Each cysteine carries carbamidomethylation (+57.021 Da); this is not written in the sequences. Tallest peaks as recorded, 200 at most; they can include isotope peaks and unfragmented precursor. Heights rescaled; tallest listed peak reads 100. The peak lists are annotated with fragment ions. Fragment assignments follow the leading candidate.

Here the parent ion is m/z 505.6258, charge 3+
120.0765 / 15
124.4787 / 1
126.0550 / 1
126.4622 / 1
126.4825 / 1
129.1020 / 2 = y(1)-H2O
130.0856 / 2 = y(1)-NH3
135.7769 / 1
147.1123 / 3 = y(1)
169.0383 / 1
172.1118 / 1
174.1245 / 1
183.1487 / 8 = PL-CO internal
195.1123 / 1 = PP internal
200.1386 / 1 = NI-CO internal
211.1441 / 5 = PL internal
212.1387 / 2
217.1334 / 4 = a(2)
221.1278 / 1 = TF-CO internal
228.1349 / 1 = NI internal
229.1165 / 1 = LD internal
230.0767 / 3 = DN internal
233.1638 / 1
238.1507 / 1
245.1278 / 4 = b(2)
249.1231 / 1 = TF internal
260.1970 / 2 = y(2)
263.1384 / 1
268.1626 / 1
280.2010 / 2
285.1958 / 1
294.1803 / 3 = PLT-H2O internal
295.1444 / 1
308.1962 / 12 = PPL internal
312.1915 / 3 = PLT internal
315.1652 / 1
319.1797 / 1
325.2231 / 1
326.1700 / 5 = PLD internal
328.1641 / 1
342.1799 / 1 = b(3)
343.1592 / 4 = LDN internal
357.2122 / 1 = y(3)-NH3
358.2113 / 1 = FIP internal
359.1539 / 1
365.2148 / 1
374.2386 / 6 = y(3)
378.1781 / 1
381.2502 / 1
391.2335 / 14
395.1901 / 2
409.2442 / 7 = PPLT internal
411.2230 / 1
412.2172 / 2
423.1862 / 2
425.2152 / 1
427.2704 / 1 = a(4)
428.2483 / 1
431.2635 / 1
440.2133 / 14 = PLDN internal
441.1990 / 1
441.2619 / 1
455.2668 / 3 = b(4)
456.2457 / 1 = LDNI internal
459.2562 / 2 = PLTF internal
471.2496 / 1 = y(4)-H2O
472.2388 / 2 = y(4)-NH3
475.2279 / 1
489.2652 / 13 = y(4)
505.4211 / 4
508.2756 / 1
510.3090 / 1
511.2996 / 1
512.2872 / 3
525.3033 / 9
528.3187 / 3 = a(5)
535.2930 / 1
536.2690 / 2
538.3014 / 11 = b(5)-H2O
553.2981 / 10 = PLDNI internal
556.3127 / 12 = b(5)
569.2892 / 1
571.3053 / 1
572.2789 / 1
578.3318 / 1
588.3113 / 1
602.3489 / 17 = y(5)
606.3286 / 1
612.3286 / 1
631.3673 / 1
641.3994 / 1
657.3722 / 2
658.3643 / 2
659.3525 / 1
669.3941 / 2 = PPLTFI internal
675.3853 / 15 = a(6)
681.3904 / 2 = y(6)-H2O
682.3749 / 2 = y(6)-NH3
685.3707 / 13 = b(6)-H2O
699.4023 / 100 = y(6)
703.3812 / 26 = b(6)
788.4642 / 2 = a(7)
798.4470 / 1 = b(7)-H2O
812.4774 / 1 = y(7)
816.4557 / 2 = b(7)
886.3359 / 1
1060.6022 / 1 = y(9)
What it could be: {"FPPLTFIPLDNIK": "99%"}
PTMs: none; Calculated monoisotopic mass: 1513.8545 Da; Mass error: +0.7 ppm; Matched intensity: 79%; Backbone bonds with an ion: 11 of 12; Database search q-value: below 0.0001; Measured neutral mass: 1513.856 Da; Order taken from the database: F1-P2

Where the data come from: The sample was obtained from Sordaria macrospora. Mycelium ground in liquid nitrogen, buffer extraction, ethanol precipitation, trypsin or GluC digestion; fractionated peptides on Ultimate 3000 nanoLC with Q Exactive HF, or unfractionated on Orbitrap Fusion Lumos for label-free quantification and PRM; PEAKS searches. Cleaved with trypsin.